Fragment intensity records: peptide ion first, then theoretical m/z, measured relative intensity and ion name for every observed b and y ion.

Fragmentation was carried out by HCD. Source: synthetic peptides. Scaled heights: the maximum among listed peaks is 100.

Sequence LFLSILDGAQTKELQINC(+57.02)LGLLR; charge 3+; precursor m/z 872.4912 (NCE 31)
175.119, 14 y1
261.160, 100 b2
288.203, 7 y2
374.244, 21 b3
401.287, 3 y3
458.309, 19 y4
461.276, 19 b4
571.393, 9 y5
574.360, 7 b5
687.444, 2 b6
708.890, 2 b13^2
728.919, 5 y12^2
731.423, 12 y6
779.443, 9 y13^2
802.471, 3 b7
829.462, 2 b15^2
845.466, 40 y7
878.991, 5 y15^2
907.501, 45 y16^2
958.550, 27 y8
965.015, 42 y17^2
1021.557, 57 y18^2
1023.040, 8 b18^2
1078.099, 21 y19^2
1079.583, 4 b19^2
1086.609, 25 y9
1121.615, 50 y20^2
1178.157, 29 y21^2
1199.693, 16 y10
1251.691, 4 y22^2
1328.735, 18 y11
1416.773, 2 b13
1456.830, 8 y12
1529.857, 2 b14
1557.878, 5 y13

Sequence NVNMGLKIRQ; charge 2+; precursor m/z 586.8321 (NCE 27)
147.076, 61 y1
214.119, 48 b2
303.178, 18 y2
328.162, 29 b3
357.735, 4 y6^2
416.262, 17 y3
423.255, 8 y7^2
459.202, 8 b4
480.276, 89 y8^2
513.797, 25 b9^2
516.224, 4 b5
529.811, 26 y9^2
544.357, 24 y4
629.308, 6 b6
657.441, 8 y5
714.462, 67 y6
845.503, 38 y7
870.487, 8 b8
959.545, 100 y8

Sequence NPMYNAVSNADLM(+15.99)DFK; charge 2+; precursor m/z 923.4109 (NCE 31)
147.113, 10 y1
212.103, 73 b2
294.181, 35 y2
343.143, 100 b3
409.208, 20 y3
506.207, 35 b4
556.244, 32 y4
620.250, 14 b5
669.328, 37 y5
691.287, 28 b6
784.355, 19 y6
790.355, 10 b7
855.392, 20 y7
866.389, 10 y15^2
877.387, 3 b8
969.435, 21 y8
991.430, 1 b9
1056.467, 95 y9
1062.467, 2 b10
1155.535, 46 y10
1177.494, 4 b11
1226.572, 32 y11
1340.615, 42 y12
1503.678, 37 y13
1634.719, 6 y14

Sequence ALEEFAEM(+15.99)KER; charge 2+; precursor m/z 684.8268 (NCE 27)
175.119, 17 y1
185.128, 62 b2
304.162, 13 y2
314.171, 27 b3
390.189, 2 y6^2
432.257, 9 y3
443.214, 24 b4
463.724, 14 y7^2
528.245, 32 y8^2
533.250, 2 b9^2
579.292, 18 y4
590.282, 10 b5
592.766, 100 y9^2
649.308, 37 y10^2
661.319, 7 b6
708.334, 34 y5
779.372, 59 y6
790.362, 5 b7
926.440, 58 y7
937.397, 2 b8
1055.483, 38 y8
1065.492, 2 b9
1184.525, 40 y9
1194.535, 7 b10

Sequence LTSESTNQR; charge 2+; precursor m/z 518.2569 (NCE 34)
175.119, 9 y1
215.139, 21 b2
303.178, 2 y2
417.220, 7 y3
518.268, 18 y4
605.300, 43 y5
734.343, 24 y6
821.375, 100 y7
922.422, 24 y8

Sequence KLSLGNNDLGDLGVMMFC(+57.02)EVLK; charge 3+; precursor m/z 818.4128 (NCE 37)
147.113, 40 y1
242.186, 20 b2
260.197, 41 y2
329.218, 11 b3
359.265, 35 y3
364.208, 3 b7^2
398.207, 2 y6^2
421.722, 18 b8^2
442.302, 19 b4
478.264, 2 b9^2
488.308, 28 y4
499.324, 12 b5
506.775, 3 b10^2
529.248, 3 y8^2
564.288, 16 b11^2
613.367, 11 b6
620.830, 4 b12^2
648.339, 51 y5
649.341, 27 b13^2
727.410, 9 b7
795.407, 88 y6
842.437, 76 b8
926.447, 78 y7
955.521, 15 b9
1012.542, 8 b10
1057.488, 75 y8
1127.569, 100 b11
1156.556, 9 y9
1213.578, 27 y10
1240.653, 5 b12
1297.675, 33 b13
1326.662, 2 y11
1396.743, 9 b14

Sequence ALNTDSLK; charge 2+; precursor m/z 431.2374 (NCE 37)
147.113, 63 y1
185.128, 37 b2
260.197, 34 y2
299.171, 1 b3
347.229, 71 y3
462.256, 35 y4
563.304, 41 y5
677.346, 100 y6
790.430, 7 y7

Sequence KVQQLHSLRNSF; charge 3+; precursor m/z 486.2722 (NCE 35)
166.086, 13 y1
228.171, 5 b2
242.648, 1 b4^2
253.118, 6 y2
356.229, 4 b3
367.161, 2 y3
367.719, 11 b6^2
411.235, 5 b7^2
430.722, 32 y7^2
467.777, 1 b8^2
484.288, 7 b4
487.264, 6 y8^2
523.262, 12 y4
545.828, 1 b9^2
551.294, 7 y9^2
602.849, 2 b10^2
615.323, 20 y10^2
636.346, 25 y5
646.365, 1 b11^2
664.857, 52 y11^2
723.378, 100 y6
860.437, 41 y7
973.521, 15 y8
1101.580, 9 y9

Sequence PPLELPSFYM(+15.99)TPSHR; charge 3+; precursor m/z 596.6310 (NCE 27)
175.119, 4 y1
195.113, 2 b2
248.635, 10 y4^2
299.159, 6 y5^2
372.677, 4 y6^2
399.210, 2 y3
437.239, 3 b4
454.208, 9 y7^2
496.263, 42 y4
527.742, 2 y8^2
550.324, 9 b5
597.310, 100 y5
619.785, 4 y10^2
734.408, 12 b7
744.346, 16 y6
845.917, 5 y14^2
881.477, 28 b8
907.409, 4 y7
1044.540, 11 b9

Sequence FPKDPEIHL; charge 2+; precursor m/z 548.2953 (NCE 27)
132.102, 5 y1
245.128, 16 b2
269.161, 41 y2
373.223, 8 b3
382.245, 15 y3
426.235, 30 y7^2
474.761, 100 y8^2
482.748, 47 b8^2
488.250, 27 b4
608.340, 44 y5
714.346, 12 b6
723.367, 19 y6
827.430, 37 b7
851.462, 35 y7
948.515, 8 y8

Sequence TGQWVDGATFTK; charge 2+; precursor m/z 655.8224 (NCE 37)
147.113, 31 y1
159.076, 64 b2
248.160, 70 y2
287.135, 100 b3
370.185, 1 y7^2
395.229, 62 y3
473.214, 28 b4
496.277, 52 y4
567.314, 12 y5
572.283, 5 b5
624.335, 78 y6
687.310, 1 b6
739.362, 99 y7
815.368, 1 b8
838.430, 69 y8
1024.510, 35 y9
1152.568, 1 y10
1209.590, 1 y11